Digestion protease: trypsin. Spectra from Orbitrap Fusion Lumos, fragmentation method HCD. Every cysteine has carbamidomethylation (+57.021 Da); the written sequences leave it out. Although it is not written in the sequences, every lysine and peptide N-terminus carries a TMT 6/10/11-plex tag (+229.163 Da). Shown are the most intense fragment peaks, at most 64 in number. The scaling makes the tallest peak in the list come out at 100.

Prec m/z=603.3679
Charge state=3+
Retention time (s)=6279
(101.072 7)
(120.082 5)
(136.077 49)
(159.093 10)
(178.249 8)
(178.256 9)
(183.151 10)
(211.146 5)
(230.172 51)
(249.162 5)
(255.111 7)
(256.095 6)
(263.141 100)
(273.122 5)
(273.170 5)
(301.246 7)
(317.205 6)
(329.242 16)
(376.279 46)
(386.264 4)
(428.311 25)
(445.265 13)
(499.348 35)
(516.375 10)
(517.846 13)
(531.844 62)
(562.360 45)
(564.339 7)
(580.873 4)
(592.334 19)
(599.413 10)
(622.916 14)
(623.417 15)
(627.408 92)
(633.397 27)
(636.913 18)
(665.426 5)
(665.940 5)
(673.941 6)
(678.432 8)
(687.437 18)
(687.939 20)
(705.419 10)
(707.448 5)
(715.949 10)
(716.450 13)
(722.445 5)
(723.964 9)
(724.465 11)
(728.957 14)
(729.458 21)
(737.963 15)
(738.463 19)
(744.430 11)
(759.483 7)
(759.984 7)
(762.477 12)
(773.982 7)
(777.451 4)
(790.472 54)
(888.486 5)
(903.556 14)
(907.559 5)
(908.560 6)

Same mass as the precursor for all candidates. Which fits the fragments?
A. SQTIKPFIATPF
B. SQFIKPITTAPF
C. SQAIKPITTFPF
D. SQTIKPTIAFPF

SQFIKPITTAPF, choice B.

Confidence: confident
Peak labels:
- Imm-Q, 101.07
- Imm-F, 120.08
- whole tag, 230.17
- y_2, 263.14
- b_1, 317.21
- b_2, 445.27
- b_5^2, 531.84
- a_3, 564.34
- b_3, 592.33
- b_7^2, 636.91
- b_8-H2O^2, 678.43
- b_8^2, 687.44
- b_8^2 13C, 687.94
- b_4, 705.42
- b_9-H2O^2, 728.96
- b_9-H2O^2 13C, 729.46
- b_9^2, 737.96
- b_9^2 13C, 738.46